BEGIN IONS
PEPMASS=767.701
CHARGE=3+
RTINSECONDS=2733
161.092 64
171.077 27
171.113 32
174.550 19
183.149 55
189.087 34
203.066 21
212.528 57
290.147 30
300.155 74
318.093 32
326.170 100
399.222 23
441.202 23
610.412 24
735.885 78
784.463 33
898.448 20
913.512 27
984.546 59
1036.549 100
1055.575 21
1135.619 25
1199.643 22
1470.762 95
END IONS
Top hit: TSSDDPIDPSSGSAAESSPRPLK (0.90)
Modifications: none
Calculated monoisotopic mass: 2300.0768 Da
Share of listed intensity explained: 60%
Cleavages seen: 9 of 22
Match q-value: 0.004
Fragment matches: {"610.41": "y5", "784.46": "y7", "913.51": "y8", "984.55": "y9", "1055.58": "y10", "1199.64": "y12", "1470.76": "y15", "735.89": "y15^2", "898.45": "y18^2", "189.09": "b2", "171.08": "b2-H2O", "161.09": "a2", "203.07": "internal-SD", "318.09": "internal-SDD", "326.17": "internal-DPI"}

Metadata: Material from Microbacterium sp. was analysed. The sample: strain: Viu2A. Peptides were generated by digestion with trypsin. The instrument in this experiment was Q Exactive HF.